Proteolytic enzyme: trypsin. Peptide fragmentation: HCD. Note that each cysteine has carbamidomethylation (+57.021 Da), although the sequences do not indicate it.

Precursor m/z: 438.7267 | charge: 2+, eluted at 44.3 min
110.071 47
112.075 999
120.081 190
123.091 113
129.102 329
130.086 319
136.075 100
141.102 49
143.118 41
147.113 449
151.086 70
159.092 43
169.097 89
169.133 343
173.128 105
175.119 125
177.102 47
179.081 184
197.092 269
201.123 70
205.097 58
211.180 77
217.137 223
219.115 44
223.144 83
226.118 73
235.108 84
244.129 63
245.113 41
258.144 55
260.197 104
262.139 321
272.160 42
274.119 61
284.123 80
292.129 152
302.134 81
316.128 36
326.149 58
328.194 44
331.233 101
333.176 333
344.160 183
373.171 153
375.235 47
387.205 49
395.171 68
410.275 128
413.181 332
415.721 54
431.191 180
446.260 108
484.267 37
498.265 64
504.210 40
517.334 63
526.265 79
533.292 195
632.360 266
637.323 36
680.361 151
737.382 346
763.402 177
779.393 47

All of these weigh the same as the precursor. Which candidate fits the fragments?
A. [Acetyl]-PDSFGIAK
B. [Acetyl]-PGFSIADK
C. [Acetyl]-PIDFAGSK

B fits best. Matches (b and y ions) = 3 for A, 10 for B and 2 for C.

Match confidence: 99%
Annotated peaks: [(112.075, "a1"), (120.081, "F immonium"), (129.102, "y1-H2O"), (130.086, "y1-NH3"), (147.113, "y1"), (169.097, "a2"), (173.128, "int(SI-CO)"), (177.102, "int(GF-CO)"), (179.081, "b2-H2O"), (197.092, "b2"), (201.123, "int(SI)"), (205.097, "int(GF)"), (235.108, "int(FS)"), (244.129, "y2-H2O"), (245.113, "y2-NH3"), (258.144, "y5-H2O++"), (262.139, "y2"), (272.160, "int(SIA)"), (274.119, "int(GFS-H2O)"), (292.129, "int(GFS)"), (326.149, "b3-H2O"), (333.176, "y3"), (344.160, "b3"), (413.181, "b4-H2O"), (431.191, "b4"), (446.260, "y4"), (526.265, "b5-H2O"), (533.292, "y5"), (680.361, "y6"), (737.382, "y7")]